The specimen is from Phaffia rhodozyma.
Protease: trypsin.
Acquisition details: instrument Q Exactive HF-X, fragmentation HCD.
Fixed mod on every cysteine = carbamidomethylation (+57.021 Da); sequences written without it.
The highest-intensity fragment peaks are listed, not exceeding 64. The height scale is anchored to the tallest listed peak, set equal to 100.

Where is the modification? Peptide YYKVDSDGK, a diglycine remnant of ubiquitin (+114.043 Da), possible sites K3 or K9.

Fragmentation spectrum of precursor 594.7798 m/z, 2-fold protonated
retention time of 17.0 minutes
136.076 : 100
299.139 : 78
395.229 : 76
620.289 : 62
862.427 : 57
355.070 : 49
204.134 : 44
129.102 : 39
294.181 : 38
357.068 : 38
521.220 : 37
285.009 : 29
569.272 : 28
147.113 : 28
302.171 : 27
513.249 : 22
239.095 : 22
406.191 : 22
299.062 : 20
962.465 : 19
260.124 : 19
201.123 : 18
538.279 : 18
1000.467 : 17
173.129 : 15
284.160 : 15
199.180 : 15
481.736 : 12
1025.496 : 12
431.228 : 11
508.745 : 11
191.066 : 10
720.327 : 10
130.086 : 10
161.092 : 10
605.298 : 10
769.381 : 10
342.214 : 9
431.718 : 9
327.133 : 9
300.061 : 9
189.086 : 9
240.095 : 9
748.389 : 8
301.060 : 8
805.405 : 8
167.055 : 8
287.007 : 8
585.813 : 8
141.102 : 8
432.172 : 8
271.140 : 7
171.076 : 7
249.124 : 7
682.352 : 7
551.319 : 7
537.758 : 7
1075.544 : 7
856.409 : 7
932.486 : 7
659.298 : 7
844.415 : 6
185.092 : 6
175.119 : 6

K3 bears the modification, and the peptide is YYK(gg)VDSDGK. Agreement with y(2) at 204.134, y(5) at 521.220 and y(6) at 620.289 is found for K3 but not for K9.

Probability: 99%
Peaks accounted for:
- 129.102: y(1)-H2O
- 130.086: y(1)-NH3
- 136.076: imm(Y)
- 147.113: y(1)
- 204.134: y(2)
- 299.139: a(2)
- 327.133: b(2)
- 342.214: int(K(gg)V)
- 406.191: y(4)
- 431.718: y(7)²⁺
- 513.249: y(8)²⁺
- 521.220: y(5)
- 569.272: b(3)
- 620.289: y(6)
- 844.415: y(7)-H2O
- 862.427: y(7)
- 1025.496: y(8)